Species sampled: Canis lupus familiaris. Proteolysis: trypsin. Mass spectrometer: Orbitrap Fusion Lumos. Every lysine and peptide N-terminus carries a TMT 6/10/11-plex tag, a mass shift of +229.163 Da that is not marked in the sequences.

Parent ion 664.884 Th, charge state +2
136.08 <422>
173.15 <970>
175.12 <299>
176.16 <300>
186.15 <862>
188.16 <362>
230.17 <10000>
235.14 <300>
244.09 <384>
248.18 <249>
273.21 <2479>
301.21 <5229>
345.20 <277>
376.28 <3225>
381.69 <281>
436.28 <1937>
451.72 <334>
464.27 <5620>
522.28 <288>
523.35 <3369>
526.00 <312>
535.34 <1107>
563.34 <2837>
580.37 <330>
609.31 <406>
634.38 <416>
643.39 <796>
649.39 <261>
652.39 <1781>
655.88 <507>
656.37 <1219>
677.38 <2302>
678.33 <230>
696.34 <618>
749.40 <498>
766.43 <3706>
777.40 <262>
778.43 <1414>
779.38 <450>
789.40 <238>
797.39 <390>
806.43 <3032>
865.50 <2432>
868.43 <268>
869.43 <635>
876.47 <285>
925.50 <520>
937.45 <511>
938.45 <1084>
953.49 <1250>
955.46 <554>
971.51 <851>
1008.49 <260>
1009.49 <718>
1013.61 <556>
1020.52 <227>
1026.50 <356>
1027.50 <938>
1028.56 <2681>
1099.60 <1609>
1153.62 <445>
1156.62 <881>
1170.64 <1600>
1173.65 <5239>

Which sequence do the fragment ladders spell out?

Precursor m/z 664.884, charge 2+, neutral mass 1327.753 Da.

y ladder, starting at 19.018 for water plus a proton, read from the C-terminus:
y1 376.28: +357.26 = K(+229.16)
y2 523.35: +147.07 = F
y3 652.39: +129.04 = E
y4 766.43: +114.04 = N
y5 865.50: +99.07 = V
y6 1028.56: +163.06 = Y
The gap from the last y ion to the whole peptide (MH+) is 300.20, which corresponds to A with the terminal +229.16

b-ion series, N-terminus onward, starting at 1.007 (a proton):
b1 301.21: +300.20 = A with the terminal +229.16
b2 464.27: +163.06 = Y
b3 563.34: +99.07 = V
b4 677.38: +114.04 = N
b5 806.43: +129.05 = E
b6 953.49: +147.06 = F
Last b ion to MH+ minus water: 357.26 = K(+229.16)

The matched peptide reads AYVNEFK and has a calculated mass of 1327.754 Da.

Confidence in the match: almost certain, 99%
Assignments:
ion	m/z
tag ion	230.17
b2	464.27
b1	301.21
y4	766.43
y2	523.35
y1	376.28
b5	806.43
b3	563.34
y6	1028.56
a1	273.21
y5	865.50
b4	677.38
a2	436.28
y3	652.39
a5	778.43
b6	953.49
precursor-NH3²⁺	656.37
a3	535.34
a6	925.50
precursor-H2O²⁺	655.88
y4-NH3	749.40
Imm-Y	136.08
y3-H2O	634.38
int(NE)	244.09
a4	649.39
b5-NH3	789.40